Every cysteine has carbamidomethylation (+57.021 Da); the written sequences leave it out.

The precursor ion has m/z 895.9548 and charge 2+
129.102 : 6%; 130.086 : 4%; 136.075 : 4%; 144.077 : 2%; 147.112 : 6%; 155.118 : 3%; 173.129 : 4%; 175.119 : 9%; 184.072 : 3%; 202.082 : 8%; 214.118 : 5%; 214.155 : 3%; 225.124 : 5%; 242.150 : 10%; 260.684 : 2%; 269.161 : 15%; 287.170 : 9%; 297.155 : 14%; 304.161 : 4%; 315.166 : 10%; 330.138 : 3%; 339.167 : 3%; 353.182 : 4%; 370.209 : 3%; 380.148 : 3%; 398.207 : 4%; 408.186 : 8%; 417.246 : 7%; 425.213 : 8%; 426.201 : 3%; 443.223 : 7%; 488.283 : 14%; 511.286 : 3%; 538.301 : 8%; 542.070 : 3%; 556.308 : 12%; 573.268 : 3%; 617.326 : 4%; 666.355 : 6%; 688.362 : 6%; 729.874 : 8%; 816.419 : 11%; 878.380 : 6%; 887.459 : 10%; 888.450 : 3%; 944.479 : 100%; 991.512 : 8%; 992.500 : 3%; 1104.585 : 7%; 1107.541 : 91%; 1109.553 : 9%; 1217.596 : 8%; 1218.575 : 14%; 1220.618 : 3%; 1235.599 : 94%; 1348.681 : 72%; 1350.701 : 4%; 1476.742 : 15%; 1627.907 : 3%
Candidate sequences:
1. GGSIQLQYGAQAEAIER (0.99)
Mods: none
Backbone bonds with an ion: 14 of 16
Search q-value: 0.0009
Assigned peaks: immonium Y at 136.075, y1 at 175.119, b3-H2O at 184.072, b3 at 202.082, internal IQ-CO at 214.155, internal IQ at 242.150, a4 at 287.170, b4-H2O at 297.155, y2 at 304.161, b4 at 315.166, internal QLQ at 370.209, y3 at 417.246, b5-H2O at 425.213, b5-NH3 at 426.201, b5 at 443.223, y4 at 488.283, b6-H2O at 538.301, b6 at 556.308, y5 at 617.326, b7-H2O at 666.355, y6 at 688.362, y13-H2O 2+ at 729.874, y7 at 816.419, y8 at 887.459, y9 at 944.479, y10 at 1107.541, y11-H2O at 1217.596, y11-NH3 at 1218.575, y11 at 1235.599, y12 at 1348.681, y13 at 1476.742

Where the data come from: Derived from Flavobacterium johnsoniae. Recorded for this sample: strain: CJ1827 (streptomycin-resistant derivative of ATCC 17061); material: cell lysate; medium: Casitone Yeast Extract (CYE); extract: anti-GFP co-immunoprecipitation after DSSO cross-linking. The digesting enzyme was trypsin. Instrument for these spectra: Q Exactive Plus. Fragment m/z values are singly charged equivalents where a charge could be assigned, and as recorded otherwise.